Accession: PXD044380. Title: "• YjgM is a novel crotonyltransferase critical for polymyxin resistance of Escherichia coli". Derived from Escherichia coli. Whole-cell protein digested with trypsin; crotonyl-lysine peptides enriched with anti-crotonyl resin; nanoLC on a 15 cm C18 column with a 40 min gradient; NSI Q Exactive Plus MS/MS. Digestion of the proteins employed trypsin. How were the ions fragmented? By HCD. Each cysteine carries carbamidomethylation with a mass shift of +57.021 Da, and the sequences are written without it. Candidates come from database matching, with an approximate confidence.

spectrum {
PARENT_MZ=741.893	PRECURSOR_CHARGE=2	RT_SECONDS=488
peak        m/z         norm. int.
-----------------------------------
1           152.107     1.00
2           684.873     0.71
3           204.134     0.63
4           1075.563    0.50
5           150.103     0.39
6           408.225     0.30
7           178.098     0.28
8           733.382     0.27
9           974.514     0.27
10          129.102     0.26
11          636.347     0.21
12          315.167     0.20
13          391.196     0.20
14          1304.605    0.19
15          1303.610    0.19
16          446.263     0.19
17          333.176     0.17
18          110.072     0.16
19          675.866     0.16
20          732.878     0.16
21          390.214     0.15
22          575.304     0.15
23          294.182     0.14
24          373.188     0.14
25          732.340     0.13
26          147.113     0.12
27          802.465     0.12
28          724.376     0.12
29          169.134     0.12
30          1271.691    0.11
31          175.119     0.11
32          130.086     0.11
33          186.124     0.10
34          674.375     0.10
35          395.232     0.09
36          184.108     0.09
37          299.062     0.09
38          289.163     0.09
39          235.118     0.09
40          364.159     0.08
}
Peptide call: NPK(cr)TGDKVELEGK
How sure: 0.99
Also possible: none in contention
Matched intensity: 62%
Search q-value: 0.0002
Protein match: Integration host factor subunit beta (ihfB, P0A6Y3)
Protein positions: 63-75
What each peak is: 129.102: y1-H2O+ | 130.086: y1-NH3+ | 147.113: y1+ | 184.108: a2+ | 186.124: y2-H2O+ | 204.134: y2+ | 294.182: PK(cr) internal | 315.167: y3-H2O+ | 333.176: y3+ | 390.214: b3-H2O+ | 391.196: b3-NH3+ | 395.232: PK(cr)T internal | 408.225: b3+ | 446.263: y4+ | 575.304: y5+ | 636.347: y11++ | 674.375: y6+ | 675.866: y12-H2O++ | 684.873: y12++ | 733.382: p-NH3++ | 802.465: y7+ | 974.514: y9+ | 1075.563: y10+ | 1271.691: y11+